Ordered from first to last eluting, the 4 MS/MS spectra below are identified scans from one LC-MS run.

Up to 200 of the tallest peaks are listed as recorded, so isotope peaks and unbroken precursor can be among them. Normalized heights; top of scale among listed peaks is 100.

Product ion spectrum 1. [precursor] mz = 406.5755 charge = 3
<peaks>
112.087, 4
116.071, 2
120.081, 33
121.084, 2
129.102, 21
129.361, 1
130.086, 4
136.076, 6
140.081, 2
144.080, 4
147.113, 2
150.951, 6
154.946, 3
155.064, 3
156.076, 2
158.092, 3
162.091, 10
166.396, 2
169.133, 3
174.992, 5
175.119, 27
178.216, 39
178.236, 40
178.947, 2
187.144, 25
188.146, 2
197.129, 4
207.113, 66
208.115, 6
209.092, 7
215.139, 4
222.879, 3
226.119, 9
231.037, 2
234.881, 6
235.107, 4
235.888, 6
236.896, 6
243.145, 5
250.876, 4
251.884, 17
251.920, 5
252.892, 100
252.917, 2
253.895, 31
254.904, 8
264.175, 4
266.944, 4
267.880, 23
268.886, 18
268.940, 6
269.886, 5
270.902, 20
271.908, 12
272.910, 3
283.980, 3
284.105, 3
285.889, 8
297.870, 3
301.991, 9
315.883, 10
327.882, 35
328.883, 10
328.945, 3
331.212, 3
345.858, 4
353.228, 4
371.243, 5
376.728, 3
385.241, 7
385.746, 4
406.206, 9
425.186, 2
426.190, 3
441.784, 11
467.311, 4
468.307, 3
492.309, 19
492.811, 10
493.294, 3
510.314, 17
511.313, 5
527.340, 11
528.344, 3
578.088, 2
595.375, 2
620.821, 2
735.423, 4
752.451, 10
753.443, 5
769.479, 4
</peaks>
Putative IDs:
#1 SFTINKPVRR: 0.98
Elemental formula: C54H92N18O14
Error: +0.5 ppm
Share of listed intensity explained: 29%
Cleavages seen: 5 of 9
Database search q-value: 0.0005
Fragment matches: 175.12 y1 +R, 527.34 y4 +PVR, 264.18 y4++, 769.48 y6 +NK, 385.24 y6++, 441.78 y7++ +I, 492.31 y8++ +T, 235.11 b2 +SF, 158.09 y1-NH3, 510.31 y4-NH3, 752.45 y6-NH3, 376.73 y6-NH3++, 207.11 a2, 353.23 internal-PVR, 112.09 imm. R-NH3, 120.08 imm. F, 121.08 imm. F iso1, 208.12 a2 iso1, 385.75 y6++ iso1, 492.81 y8++ iso1, 511.31 y4-NH3 iso1, 528.34 y4 iso1

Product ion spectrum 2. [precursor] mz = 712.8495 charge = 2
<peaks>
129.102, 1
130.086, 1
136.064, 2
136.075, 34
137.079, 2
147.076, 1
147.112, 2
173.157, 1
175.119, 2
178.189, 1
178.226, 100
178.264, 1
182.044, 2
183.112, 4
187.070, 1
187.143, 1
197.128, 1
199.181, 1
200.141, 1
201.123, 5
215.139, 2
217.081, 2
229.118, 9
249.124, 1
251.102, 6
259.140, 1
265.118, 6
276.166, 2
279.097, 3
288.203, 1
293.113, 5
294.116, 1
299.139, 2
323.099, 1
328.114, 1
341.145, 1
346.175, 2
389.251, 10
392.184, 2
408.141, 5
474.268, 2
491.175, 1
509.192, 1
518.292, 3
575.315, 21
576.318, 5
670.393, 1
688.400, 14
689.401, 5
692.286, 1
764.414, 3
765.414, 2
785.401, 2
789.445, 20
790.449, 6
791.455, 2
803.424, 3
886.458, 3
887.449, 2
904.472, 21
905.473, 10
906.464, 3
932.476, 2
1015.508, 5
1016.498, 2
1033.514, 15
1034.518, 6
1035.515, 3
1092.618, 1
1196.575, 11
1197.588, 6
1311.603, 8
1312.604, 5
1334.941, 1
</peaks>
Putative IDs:
#1 LDYEDTIGELRT: 0.99
Elemental formula: C61H97N15O24
Error: +1.0 ppm
Share of listed intensity explained: 63%
Cleavages seen: 10 of 11
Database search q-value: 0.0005
Fragment matches: 276.17 y2 +RT, 389.25 y3 +L, 518.29 y4 +E, 575.32 y5 +G, 688.40 y6 +I, 789.45 y7 +T, 904.47 y8 +D, 1033.51 y9 +E, 1196.58 y10 +Y, 1311.60 y11 +D, 229.12 b2 +LD, 392.18 b3 +Y, 259.14 y2-NH3, 670.39 y6-H2O, 886.46 y8-H2O, 887.45 y8-NH3, 1015.51 y9-H2O, 201.12 a2, 187.07 internal-GE, 187.14 internal-TI-CO, 197.13 internal-TI-H2O, 215.14 internal-TI, 217.08 internal-DT, 251.10 internal-DY-CO, 265.12 internal-YE-CO, 279.10 internal-DY, 293.11 internal-YE, 408.14 internal-DYE, 136.08 imm. Y, 137.08 imm. Y iso1, 294.12 internal-YE iso1, 576.32 y5 iso1, 689.40 y6 iso1, 790.45 y7 iso1, 791.46 y7 iso2, 905.47 y8 iso1, 1034.52 y9 iso1, 1035.52 y9 iso2, 1197.59 y10 iso1, 1312.60 y11 iso1

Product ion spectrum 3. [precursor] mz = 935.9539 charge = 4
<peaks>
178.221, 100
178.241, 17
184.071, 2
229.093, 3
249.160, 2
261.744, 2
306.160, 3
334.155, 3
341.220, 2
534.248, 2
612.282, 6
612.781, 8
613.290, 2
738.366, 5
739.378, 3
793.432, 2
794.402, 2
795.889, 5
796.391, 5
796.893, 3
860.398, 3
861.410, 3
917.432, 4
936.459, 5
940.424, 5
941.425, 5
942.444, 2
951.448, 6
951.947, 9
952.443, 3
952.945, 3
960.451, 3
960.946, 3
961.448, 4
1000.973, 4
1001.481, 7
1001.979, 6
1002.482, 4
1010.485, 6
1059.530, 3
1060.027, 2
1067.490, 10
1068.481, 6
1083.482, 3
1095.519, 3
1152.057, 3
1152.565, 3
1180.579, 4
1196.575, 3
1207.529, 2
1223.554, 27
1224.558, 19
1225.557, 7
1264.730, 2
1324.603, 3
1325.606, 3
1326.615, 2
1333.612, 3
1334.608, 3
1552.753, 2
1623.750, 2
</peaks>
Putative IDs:
#1 NNSSLATHEEIHPTGMISVVANLTPWSDHNQSPR as its M+1 isotope: 0.90
Elemental formula: C159H247N49O54S
Share of listed intensity explained: 42%
Cleavages seen: 11 of 33
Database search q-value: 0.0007
Fragment matches: 738.37 y6, 940.42 y8 +SD, 1223.55 y10 +PW, 612.28 y10++, 1324.60 y11 +T, 229.09 b2 +NN, 1083.48 b10, 1333.61 b12 +IH, 860.40 b16++, 960.45 b18++ +IS, 1059.53 b20++ +VV, 1152.06 b22++ +AN, 1001.48 b28+++, 951.45 b18-H2O++, 951.95 b18-NH3++, 1000.97 b19-H2O++, 612.78 y10++ iso1, 941.43 y8 iso1, 952.44 b18-NH3++ iso1, 952.95 b18-NH3++ iso2, 960.95 b18++ iso1, 961.45 b18++ iso2, 1060.03 b20++ iso1, 1152.57 b22++ iso1, 1224.56 y10 iso1, 1225.56 y10 iso2, 1325.61 y11 iso1, 1326.62 y11 iso2, 1334.61 b12 iso1

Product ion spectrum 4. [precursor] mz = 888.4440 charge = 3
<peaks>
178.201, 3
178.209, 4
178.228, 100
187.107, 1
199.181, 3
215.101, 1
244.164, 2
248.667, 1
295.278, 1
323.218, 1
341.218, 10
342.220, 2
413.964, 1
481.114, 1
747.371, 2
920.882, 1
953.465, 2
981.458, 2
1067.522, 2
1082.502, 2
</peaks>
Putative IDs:
#1 DVFNVHQLNLTEVATSFGFSDPPK as its M+1 isotope: 0.90
Elemental formula: C121H180N30O38
Share of listed intensity explained: 18%
Cleavages seen: 8 of 23
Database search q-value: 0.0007
Fragment matches: 244.16 y2 +PK, 341.22 y3 +P, 747.37 y7, 981.46 y9 +SF, 1082.50 y10 +T, 215.10 b2 +DV, 953.47 b8, 1067.52 b9 +N, 187.11 a2, 342.22 y3 iso1

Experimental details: The origin of the sample is Arabidopsis thaliana. Digestion was done with trypsin. MS2 fragmentation method: HCD.